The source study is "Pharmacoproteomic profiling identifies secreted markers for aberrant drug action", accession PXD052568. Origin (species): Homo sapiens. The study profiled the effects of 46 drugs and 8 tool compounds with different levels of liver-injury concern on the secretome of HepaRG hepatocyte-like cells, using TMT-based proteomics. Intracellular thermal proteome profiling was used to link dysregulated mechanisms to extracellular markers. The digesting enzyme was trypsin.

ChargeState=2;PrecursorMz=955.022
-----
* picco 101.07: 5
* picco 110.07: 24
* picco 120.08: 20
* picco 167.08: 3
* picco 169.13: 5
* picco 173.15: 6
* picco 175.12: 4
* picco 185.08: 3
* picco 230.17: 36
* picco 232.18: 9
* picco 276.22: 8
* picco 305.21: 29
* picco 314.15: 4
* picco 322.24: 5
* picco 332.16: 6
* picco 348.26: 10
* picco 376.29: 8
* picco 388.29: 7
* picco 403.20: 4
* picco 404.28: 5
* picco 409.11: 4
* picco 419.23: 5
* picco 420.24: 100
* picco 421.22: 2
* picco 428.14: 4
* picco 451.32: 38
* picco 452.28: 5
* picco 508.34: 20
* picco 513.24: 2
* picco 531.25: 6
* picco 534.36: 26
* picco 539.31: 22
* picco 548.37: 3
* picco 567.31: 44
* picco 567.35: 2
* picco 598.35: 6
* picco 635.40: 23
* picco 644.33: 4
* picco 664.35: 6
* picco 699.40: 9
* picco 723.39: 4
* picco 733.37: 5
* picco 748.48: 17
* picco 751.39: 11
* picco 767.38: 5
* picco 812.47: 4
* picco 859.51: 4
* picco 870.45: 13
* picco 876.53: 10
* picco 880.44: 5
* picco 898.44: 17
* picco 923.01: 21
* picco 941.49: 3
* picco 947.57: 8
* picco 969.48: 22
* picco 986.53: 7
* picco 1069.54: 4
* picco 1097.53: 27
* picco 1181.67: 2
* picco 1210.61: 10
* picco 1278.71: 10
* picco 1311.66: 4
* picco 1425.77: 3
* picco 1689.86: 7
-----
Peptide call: [+304.2071]-DFPSFAQLTM[+15.9949]K[+304.2071]
How sure: very high
Alternative assignments: -
Chemical formula: C75[13C]14H139N15[15N]4O24S | Calculated monoisotopic mass: 1908.0312 Da | Explained intensity: 48% | Bond coverage: 8 of 10 | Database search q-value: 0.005 | Source protein: Diphosphomevalonate decarboxylase (MVD, P53602) | Species: Homo sapiens
Peak identities: y1 +K[+304.2071] 451.32; y2 +M[+15.9949] 598.35; y3 +T 699.40; y4 +L 812.47; b1 +[+304.2071]-D 420.24; b2 +F 567.31; b3 +P 664.35; b4 +S 751.39; y2-CH4SO 534.36; y3-CH4SO 635.40; b4-H2O 733.37; b5-H2O 880.44; a2 539.31; internal-FPS-H2O 314.15; internal-FPS 332.16; internal-PSFA 403.20; imm(Q) 101.07; imm(F) 120.08; tag ion 305.21